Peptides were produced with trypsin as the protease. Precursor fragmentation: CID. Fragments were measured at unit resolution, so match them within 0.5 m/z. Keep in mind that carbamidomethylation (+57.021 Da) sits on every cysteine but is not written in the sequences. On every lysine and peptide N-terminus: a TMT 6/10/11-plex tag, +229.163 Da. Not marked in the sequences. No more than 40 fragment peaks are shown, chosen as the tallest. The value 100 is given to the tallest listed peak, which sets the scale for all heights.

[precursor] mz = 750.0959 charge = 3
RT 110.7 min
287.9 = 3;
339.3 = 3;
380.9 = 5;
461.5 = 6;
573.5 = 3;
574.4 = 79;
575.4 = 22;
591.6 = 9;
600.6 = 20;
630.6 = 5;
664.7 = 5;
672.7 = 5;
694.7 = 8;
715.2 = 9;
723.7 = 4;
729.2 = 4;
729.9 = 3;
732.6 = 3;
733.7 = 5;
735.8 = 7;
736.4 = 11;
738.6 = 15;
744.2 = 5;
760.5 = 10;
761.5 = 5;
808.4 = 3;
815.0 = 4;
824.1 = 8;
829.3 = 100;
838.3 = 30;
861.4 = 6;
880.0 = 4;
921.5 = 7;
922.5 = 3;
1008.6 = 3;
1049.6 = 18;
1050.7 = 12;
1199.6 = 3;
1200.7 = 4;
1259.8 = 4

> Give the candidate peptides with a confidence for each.
SSLSFGIQPLQTWPTK (prob. 99%)

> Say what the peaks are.
m/z 574.4: y_3+ +PTK
m/z 287.9: y_3++
m/z 760.5: y_4+ +W
m/z 380.9: y_4++
m/z 861.4: y_5+ +T
m/z 1199.6: y_8+ +PLQ
m/z 600.6: y_8++
m/z 664.7: y_9++ +Q
m/z 808.4: b_6+
m/z 921.5: b_7+ +I
m/z 1049.6: b_8+ +Q
m/z 1259.8: b_10+ +PL
m/z 694.7: b_11++ +Q
m/z 838.3: b_13++ +TW
m/z 591.6: y_8-H2O++
m/z 829.3: b_13-H2O++
m/z 744.2: prec-H2O+++
m/z 575.4: y_3+ isotope
m/z 761.5: y_4+ isotope
m/z 922.5: b_7+ isotope
m/z 1050.7: b_8+ isotope

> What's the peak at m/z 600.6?
At m/z 600.6 the ion is y_8++, which denotes the last 8 residues (PLQTWPTK), charge 2+.